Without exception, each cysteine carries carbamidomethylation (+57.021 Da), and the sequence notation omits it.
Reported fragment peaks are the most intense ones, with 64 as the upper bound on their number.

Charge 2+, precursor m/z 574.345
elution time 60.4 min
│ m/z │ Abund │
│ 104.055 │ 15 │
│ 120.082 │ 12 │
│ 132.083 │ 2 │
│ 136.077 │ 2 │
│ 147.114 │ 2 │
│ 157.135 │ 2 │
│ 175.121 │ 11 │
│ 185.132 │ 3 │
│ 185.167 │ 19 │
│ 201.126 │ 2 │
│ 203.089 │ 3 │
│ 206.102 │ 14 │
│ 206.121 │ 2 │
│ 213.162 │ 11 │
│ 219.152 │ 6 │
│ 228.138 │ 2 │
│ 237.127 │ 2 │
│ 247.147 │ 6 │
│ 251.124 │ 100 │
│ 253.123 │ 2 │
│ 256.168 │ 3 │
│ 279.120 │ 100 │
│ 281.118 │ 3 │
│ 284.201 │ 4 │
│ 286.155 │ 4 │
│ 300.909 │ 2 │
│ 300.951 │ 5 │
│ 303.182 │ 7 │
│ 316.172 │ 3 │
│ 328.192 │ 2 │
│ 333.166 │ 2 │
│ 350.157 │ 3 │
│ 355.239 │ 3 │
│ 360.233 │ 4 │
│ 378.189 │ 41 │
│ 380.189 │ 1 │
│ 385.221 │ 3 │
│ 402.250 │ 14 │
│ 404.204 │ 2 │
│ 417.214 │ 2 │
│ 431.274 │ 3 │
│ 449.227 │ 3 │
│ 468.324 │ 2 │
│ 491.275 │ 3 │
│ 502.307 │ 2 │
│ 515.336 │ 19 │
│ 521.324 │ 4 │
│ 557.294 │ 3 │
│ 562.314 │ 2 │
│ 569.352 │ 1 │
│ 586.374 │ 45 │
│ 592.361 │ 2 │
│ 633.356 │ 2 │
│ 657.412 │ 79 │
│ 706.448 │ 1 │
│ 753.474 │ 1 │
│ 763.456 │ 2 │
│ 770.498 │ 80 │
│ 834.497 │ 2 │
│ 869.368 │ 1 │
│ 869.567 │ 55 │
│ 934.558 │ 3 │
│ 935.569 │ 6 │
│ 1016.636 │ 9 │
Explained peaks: {"104.055": "imm(M)", "120.082": "imm(F)", "157.135": "int(LA-CO)", "175.121": "y(1)", "185.132": "int(LA)", "185.167": "int(VL-CO)", "213.162": "int(VL)", "219.152": "int(FV-CO)", "228.138": "int(VQ)", "247.147": "int(FV)", "251.124": "a(2)", "256.168": "int(LAA)", "279.120": "b(2)", "284.201": "int(VLA)", "286.155": "y(2)-NH3", "303.182": "y(2)", "355.239": "int(VLAA)", "360.233": "int(FVL)", "378.189": "b(3)", "385.221": "y(3)-NH3", "402.250": "y(3)", "491.275": "b(4)", "515.336": "y(4)", "562.314": "b(5)", "569.352": "y(5)-NH3", "586.374": "y(5)", "633.356": "b(6)", "657.412": "y(6)", "753.474": "y(7)-NH3", "770.498": "y(7)", "869.567": "y(8)", "1016.636": "y(9)"}
Call: MFVLAALVQR (almost certain, 99%)
Elemental formula: C53H90N14O12S
Monoisotopic mass: 1146.6583 Da
Matched intensity: 88%
Backbone bonds with an ion: 9 of 9
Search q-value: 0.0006
Observed mass: 1146.675 Da
Peptide ends: one end was not made by the enzyme
Order taken from the database: none

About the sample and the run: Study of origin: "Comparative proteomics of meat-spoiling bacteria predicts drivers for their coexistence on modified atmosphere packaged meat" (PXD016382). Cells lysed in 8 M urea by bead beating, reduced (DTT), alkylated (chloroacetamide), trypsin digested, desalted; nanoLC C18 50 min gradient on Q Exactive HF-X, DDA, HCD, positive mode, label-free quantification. Conditions of this sample: material: bacterial cells; medium: meat simulation medium; time: exponential growth phase. Protein digestion was performed with trypsin. The measurements used Q Exactive HF-X as the mass spectrometer and HCD for fragmentation.